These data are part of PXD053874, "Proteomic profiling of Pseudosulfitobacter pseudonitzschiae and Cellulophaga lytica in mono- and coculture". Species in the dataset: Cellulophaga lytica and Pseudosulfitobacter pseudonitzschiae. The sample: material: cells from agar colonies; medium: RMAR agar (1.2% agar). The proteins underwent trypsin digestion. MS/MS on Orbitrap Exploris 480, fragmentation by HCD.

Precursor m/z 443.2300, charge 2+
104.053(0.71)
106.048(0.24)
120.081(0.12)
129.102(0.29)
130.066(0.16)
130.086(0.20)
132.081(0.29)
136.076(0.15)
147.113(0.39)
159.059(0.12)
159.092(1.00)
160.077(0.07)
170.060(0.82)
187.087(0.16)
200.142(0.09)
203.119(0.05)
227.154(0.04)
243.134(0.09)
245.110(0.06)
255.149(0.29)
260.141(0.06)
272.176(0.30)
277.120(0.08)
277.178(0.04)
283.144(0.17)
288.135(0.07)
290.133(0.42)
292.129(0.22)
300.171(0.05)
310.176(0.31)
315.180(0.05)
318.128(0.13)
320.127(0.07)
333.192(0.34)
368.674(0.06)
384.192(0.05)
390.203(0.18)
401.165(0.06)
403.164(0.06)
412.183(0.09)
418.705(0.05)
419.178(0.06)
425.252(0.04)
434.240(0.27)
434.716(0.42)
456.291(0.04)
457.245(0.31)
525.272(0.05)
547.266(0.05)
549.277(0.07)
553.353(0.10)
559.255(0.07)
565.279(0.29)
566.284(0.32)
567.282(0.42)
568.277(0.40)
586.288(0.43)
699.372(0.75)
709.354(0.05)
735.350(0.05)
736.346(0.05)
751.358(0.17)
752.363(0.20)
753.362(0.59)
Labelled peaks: 457.245: y4, 586.288: y5, 699.372: y6, 300.171: b2, 568.277: y5-H2O, 565.279: b5-H2O, 272.176: a2, 434.716: prec-NH3 2+, 412.183: int(EGPQ), 159.092: immonium W
Top hit: WIEGPQR (85%)
Backbone bonds with an ion: 3 of 6
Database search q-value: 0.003
Source protein: Glycosyltransferase 2-like domain-containing protein (SUH3_08325, A0A073J8T0)
Protein's organism: Pseudosulfitobacter pseudonitzschiae
Precursor neutral mass: 884.445 Da
Order not shown by the fragments: G4-R7